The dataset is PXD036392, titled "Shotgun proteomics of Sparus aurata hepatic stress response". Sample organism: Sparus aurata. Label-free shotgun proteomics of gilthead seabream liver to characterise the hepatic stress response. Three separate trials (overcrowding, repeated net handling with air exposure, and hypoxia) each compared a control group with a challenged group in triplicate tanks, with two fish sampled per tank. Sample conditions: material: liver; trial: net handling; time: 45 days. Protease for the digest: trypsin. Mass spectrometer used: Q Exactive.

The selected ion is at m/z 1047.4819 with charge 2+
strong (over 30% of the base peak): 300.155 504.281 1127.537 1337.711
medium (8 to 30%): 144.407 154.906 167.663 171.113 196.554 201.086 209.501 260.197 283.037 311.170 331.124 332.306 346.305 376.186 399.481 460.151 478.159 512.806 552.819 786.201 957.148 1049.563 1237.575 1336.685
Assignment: DSQM(+15.99)YVVQPDTFYPPYK
P(correct): 0.90
PTMs: oxidation on M4 | Molecular formula: C97H136N20O30S | Calculated mass: 2092.9452 Da | Mass error: +1.9 ppm | Intensity explained: 34% | From protein: Fibrinogen beta chain (fgb, A0A671UJ46) | Location: 253-269 | Taxon: Sparus aurata
Fragment matches: 331.124: b3, 460.151: b4-18, 478.159: b4, 504.281: y4, 1127.537: y9, 1237.575: y10-18